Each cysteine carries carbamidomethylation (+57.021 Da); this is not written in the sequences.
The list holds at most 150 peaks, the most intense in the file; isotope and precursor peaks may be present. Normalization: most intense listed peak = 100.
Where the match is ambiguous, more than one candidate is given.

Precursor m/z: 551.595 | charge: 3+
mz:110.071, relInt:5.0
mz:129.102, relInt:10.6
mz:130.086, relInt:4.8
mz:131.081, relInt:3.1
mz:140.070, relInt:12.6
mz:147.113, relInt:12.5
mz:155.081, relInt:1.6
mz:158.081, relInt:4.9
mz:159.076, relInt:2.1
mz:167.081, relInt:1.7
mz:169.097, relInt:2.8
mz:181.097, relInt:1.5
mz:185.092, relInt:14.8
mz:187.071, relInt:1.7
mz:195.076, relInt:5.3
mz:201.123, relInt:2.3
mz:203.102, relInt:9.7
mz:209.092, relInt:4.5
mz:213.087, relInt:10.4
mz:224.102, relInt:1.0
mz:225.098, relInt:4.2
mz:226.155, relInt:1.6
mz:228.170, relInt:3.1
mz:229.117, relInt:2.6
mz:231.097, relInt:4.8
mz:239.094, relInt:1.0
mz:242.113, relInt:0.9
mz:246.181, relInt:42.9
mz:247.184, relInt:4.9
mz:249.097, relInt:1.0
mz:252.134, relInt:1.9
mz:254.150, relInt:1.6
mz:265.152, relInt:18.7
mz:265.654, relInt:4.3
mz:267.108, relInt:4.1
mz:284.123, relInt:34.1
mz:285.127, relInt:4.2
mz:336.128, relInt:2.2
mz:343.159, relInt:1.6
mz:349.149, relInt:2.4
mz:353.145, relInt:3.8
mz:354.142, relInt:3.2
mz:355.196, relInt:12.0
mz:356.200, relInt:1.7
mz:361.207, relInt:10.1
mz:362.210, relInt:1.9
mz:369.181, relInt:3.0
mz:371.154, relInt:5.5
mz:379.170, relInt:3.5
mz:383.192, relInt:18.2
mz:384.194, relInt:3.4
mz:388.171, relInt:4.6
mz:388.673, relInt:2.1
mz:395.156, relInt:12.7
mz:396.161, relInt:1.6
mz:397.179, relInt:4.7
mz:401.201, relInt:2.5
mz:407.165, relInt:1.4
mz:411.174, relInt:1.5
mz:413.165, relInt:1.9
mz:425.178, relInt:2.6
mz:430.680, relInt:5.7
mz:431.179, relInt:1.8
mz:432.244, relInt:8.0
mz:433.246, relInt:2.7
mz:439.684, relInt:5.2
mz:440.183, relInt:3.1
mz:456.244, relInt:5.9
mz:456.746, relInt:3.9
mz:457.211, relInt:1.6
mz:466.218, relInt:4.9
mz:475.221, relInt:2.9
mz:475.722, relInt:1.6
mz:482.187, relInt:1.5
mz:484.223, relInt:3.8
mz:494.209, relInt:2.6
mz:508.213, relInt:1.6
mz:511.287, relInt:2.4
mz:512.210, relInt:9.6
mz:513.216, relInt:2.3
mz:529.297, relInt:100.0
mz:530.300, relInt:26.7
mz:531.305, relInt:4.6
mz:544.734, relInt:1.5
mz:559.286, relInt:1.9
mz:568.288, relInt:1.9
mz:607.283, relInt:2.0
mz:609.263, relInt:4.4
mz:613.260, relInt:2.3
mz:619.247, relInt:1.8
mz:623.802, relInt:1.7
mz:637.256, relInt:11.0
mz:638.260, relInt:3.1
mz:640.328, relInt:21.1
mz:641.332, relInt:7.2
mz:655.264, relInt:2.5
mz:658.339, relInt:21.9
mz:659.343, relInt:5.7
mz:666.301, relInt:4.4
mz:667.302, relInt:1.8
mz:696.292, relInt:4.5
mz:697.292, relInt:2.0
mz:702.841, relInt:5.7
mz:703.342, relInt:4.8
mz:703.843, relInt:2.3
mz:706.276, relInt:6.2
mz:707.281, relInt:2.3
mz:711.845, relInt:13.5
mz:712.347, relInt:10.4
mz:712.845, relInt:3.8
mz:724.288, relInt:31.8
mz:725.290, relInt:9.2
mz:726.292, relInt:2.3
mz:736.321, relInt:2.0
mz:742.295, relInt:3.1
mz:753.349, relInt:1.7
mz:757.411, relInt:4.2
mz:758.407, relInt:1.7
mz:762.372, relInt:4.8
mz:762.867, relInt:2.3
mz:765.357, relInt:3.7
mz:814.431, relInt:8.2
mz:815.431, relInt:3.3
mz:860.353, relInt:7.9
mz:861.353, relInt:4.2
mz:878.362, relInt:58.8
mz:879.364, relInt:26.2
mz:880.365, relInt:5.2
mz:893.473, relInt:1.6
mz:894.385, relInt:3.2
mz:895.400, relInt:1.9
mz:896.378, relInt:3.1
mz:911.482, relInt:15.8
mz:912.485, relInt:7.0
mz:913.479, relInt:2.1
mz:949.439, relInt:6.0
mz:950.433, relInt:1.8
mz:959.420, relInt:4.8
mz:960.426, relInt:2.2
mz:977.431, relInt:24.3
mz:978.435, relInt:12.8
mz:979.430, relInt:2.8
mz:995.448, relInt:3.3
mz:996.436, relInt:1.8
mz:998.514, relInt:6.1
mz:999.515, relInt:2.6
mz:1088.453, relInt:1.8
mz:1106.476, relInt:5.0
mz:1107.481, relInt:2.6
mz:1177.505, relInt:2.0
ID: ETGTEHSPGVQ(deam)PADVK (very strong, 99%)
Calculated monoisotopic mass: 1651.7689 Da
Intensity explained: 79%
Backbone bonds with an ion: 13 of 15
Protein: Mth938 domain-containing protein (AAMDC, Q9H7C9)
Residues: 40-55
Explained peaks: 147.113 (y1); 246.181 (y2); 361.207 (y3); 432.244 (y4); 529.297 (y5); 265.152 (y5++); 658.339 (y6); 757.411 (y7); 814.431 (y8); 911.482 (y9); 456.244 (y9++); 998.514 (y10); 568.288 (y11++); 711.845 (y14++); 762.372 (y15++); 231.097 (b2); 655.264 (b6); 742.295 (b7); 896.378 (b9); 995.448 (b10); 129.102 (y1-H2O); 130.086 (y1-NH3); 228.170 (y2-H2O); 511.287 (y5-H2O); 640.328 (y6-H2O); 893.473 (y9-H2O); 559.286 (y11-H2O++); 623.802 (y12-H2O++); 702.841 (y14-H2O++); 213.087 (b2-H2O); 371.154 (b4-H2O); 637.256 (b6-H2O); 724.288 (b7-H2O); 411.174 (b8-H2O++); 878.362 (b9-H2O); 439.684 (b9-H2O++); 977.431 (b10-H2O); 1106.476 (b11-H2O); 203.102 (a2); 131.081 (internal-TG-CO); 155.081 (internal-PG); 159.076 (internal-TG); 167.081 (internal-SP-H2O); 169.097 (internal-PA); 185.092 (internal-SP); 187.071 (internal-AD); 201.123 (internal-VQ(deam)-CO); 224.102 (internal-SPG-H2O); 225.098 (internal-HS); 229.117 (internal-VQ(deam)); 242.113 (internal-SPG); 249.097 (internal-EH-H2O); 254.150 (internal-PGV); 267.108 (internal-EH); 284.123 (internal-PAD); 336.128 (internal-EHS-H2O); 354.142 (internal-EHS); 379.170 (internal-HSPG); 383.192 (internal-PGVQ(deam)); 413.165 (internal-Q(deam)PAD); 425.178 (internal-GTEH); 110.071 (imm(H)); 247.184 (y2 isotope); 265.654 (y5++ isotope); 285.127 (internal-PAD isotope); 362.210 (y3 isotope); 384.194 (internal-PGVQ(deam) isotope); 433.246 (y4 isotope); 440.183 (b9-H2O++ isotope); 456.746 (y9++ isotope); 530.300 (y5 isotope); 531.305 (y5 2nd isotope); 638.260 (b6-H2O isotope); 641.332 (y6-H2O isotope); 659.343 (y6 isotope); 703.342 (y14-H2O++ isotope); 703.843 (y14-H2O++ 2nd isotope); 712.347 (y14++ isotope); 712.845 (y14++ 2nd isotope); 725.290 (b7-H2O isotope); 726.292 (b7-H2O 2nd isotope); 762.867 (y15++ isotope); 815.431 (y8 isotope); 879.364 (b9-H2O isotope); 880.365 (b9-H2O 2nd isotope); 912.485 (y9 isotope); 978.435 (b10-H2O isotope); 979.430 (b10-H2O 2nd isotope); 999.515 (y10 isotope); 1107.481 (b11-H2O isotope)

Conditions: Source species: Homo sapiens. The enzyme used for digestion was trypsin. Fragmentation was done with HCD.